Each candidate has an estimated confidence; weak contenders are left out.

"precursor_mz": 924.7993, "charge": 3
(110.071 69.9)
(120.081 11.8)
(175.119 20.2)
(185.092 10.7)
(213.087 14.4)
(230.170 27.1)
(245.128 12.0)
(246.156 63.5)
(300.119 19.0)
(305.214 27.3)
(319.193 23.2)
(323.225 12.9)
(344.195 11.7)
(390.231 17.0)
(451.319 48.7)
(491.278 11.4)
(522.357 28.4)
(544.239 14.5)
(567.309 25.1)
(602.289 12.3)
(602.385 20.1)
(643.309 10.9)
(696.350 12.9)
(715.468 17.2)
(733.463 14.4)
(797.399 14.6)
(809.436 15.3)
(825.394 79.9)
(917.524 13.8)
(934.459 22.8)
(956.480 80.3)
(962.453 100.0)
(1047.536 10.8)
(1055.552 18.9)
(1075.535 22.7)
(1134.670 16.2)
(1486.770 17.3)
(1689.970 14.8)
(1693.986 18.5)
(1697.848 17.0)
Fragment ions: 110.071 [immonium H], 120.081 [immonium F], 175.119 [y_1], 185.092 [int. SP], 213.087 [int. PD], 245.128 [int. PF], 246.156 [y_2], 300.119 [int. PDS], 305.214 [intact tag], 344.195 [int. PFV], 544.239 [int. PDSPF], 567.309 [b_2], 602.289 [y_6], 643.309 [int. PDSPFV], 696.350 [b_3], 797.399 [a_4], 825.394 [b_4], 934.459 [a_5], 956.480 [y_10], 962.453 [b_5], 1047.536 [a_6], 1055.552 [y_11], 1075.535 [b_6], 1697.848 [y_17]
Assignment: [TMTpro]-FN[Deamidated]EEHIPDSPFVVPVASPSGDAR
How sure: 90%
PTMs: a TMTpro tag on the N-terminus and deamidation on N2
Formula: C118[13C]7H187N29[15N]2O40
Precursor mass error: +1.2 ppm
Matched intensity: 69%
Bonds covered: 10 of 22
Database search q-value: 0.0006
Protein match: Filamin-A (Flna, Q8BTM8)
Position in protein: 2311-2333

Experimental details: Taxon: Mus musculus. Experimental condition: strain: C57BL/6J; genotype: wild type; mixed in run: ages 6, 15, 24 and 30 months. Cleavage enzyme: trypsin. The experiment used Orbitrap Fusion Lumos as its mass spectrometer.